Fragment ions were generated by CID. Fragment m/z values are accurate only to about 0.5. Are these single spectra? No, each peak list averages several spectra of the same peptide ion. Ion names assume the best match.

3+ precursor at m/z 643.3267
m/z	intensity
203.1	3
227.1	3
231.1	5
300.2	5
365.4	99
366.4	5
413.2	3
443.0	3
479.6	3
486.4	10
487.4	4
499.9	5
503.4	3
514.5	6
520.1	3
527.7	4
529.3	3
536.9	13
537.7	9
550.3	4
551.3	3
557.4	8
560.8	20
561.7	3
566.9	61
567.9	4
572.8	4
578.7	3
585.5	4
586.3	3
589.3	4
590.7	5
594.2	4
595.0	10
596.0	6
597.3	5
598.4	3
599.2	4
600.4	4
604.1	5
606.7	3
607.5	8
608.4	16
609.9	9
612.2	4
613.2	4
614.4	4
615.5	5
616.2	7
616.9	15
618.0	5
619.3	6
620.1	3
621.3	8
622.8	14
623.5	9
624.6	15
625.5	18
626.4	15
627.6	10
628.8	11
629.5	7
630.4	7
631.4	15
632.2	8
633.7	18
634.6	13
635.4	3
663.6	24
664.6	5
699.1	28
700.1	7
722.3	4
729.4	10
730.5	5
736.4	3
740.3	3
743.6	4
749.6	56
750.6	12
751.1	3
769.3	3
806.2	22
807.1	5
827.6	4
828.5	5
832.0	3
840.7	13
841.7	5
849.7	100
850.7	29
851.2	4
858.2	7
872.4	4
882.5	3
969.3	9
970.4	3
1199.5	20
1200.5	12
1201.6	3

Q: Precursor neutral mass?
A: Result 1926.958 Da; calc: (m/z − 1.00728) × 3.

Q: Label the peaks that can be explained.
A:
849.7: y15++
365.4: y6++
566.9: y15+++
749.6: y13++
699.1: y12++
663.6: y11++
806.2: y14++
1199.5: b11
1200.5: b11 13C
486.4: y4 or b9++
729.4: y6
595.0: y10++
609.9: y16+++
231.1: b2
730.5: y6 13C
203.1: a2
413.2: b4-H2O

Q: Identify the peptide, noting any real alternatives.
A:
#1 TESLTAHC[Carbamidomethyl]ALDSRPLTR: 0.99

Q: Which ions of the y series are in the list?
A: y6, y10, y11, y12, y13, y14, y15 and y16.